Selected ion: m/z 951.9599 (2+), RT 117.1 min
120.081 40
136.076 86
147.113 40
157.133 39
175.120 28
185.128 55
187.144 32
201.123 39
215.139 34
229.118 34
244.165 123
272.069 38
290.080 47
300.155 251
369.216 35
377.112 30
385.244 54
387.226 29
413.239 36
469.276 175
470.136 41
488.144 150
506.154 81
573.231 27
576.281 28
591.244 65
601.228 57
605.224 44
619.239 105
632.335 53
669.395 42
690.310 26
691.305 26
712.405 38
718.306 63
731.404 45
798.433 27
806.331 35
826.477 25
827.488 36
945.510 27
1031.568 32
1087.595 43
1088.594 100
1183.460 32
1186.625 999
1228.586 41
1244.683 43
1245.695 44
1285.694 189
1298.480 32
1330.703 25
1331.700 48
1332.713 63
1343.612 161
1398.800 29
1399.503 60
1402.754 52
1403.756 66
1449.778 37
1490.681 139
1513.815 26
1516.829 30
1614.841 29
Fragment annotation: 147.11 -> y1; 244.17 -> y2; 469.28 -> y4; 669.40 -> y6; 798.43 -> y7; 945.51 -> y8; 1228.59 -> y11; 1343.61 -> y12; 1490.68 -> y13; 185.13 -> b2; 300.16 -> b3; 413.24 -> b4; 157.13 -> a2; 385.24 -> a4; 120.08 -> imm(F)
Candidates: {"LADLFDN(-17.03)GEFESLPQPK": "fair"}

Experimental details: The enzyme used for digestion was trypsin. Fragmentation: HCD; instrument: Orbitrap Exploris 480.